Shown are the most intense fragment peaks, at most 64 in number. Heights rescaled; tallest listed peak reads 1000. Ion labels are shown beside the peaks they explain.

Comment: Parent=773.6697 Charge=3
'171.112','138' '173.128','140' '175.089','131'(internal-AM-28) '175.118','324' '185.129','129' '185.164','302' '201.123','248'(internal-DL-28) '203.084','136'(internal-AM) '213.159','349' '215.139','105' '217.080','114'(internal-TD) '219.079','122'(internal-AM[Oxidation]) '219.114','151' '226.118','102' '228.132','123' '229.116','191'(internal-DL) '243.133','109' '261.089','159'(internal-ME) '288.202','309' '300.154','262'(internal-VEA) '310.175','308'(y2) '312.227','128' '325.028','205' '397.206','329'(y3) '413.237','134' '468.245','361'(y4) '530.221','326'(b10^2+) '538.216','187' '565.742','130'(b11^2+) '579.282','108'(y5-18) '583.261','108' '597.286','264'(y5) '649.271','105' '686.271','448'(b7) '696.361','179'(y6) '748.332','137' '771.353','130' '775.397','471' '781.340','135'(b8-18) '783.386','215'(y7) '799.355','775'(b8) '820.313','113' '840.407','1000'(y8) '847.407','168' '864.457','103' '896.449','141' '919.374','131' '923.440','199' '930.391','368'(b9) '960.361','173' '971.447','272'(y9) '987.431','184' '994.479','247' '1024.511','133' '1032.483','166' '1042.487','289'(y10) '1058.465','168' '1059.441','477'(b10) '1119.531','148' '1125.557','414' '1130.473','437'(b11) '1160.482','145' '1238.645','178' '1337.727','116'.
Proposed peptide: ASSHSTDLMEAM[Oxidation]AMGSVEASYK
Confidence: 90%
Other candidates: ASSHSTDLMEAMAM[Oxidation]GSVEASYK 10%
PTMs: oxidation on M12
Chemical formula: C94H151N25O37S3
Theoretical neutral mass: 2317.9865 Da
Error: +0.3 ppm
Organism: Sus scrofa
Residues the ladder does not order: A1-D7, Y21-K22

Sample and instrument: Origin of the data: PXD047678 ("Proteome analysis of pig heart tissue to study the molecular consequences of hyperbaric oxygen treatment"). Sample organism: Sus scrofa domesticus. Sample conditions: material: heart tissue (left ventricle); treatment: control (normobaric ventilation); extract: Triton X-100 insoluble pellet (myofilaments). Protease: trypsin. Fragmentation was carried out by HCD, with Q Exactive as the instrument.